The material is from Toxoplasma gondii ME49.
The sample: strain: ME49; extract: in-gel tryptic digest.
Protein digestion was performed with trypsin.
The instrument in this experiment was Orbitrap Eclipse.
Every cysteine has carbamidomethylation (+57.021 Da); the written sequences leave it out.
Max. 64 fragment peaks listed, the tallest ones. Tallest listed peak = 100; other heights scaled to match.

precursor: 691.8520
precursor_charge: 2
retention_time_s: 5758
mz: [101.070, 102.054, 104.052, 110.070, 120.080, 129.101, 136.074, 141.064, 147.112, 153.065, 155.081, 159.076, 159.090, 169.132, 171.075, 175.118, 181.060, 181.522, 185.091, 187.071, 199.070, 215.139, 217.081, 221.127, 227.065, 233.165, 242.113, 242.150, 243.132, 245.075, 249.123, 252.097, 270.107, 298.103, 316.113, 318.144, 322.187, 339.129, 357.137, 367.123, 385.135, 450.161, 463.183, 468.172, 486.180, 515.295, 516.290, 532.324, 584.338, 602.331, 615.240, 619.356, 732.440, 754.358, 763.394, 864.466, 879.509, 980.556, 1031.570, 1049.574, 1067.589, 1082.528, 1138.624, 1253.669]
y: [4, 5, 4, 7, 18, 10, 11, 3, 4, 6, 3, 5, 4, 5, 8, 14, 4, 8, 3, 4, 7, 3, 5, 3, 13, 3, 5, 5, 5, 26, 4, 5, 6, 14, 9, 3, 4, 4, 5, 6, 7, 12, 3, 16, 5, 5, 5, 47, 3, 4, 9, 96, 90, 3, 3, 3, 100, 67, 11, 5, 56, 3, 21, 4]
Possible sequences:
* EDASTFLSPLFR (confidence 99%)
PTMs: none
Chemical formula: C63H95N15O20
Intensity explained: 75%
Cleavages seen: 9 of 11
Taxon: Toxoplasma gondii
Neutral mass: 1381.689 Da
Fragment ions: a1 at 102.054; imm. F at 120.080; int. AS-H2O at 141.064; int. AS at 159.076; y1 at 175.118; int. SP at 185.091; int. DA at 187.071; a2 at 217.081; int. TF-CO at 221.127; b2-H2O at 227.065; b2 at 245.075; int. TF at 249.123; b3-H2O at 298.103; b3 at 316.113; y2 at 322.187; b4-H2O at 385.135; b5-H2O at 486.180; y4-NH3 at 515.295; y4 at 532.324; y5-NH3 at 602.331; y5 at 619.356; y6 at 732.440; y7 at 879.509; y8 at 980.556; y9-H2O at 1049.574; y9 at 1067.589; y10 at 1138.624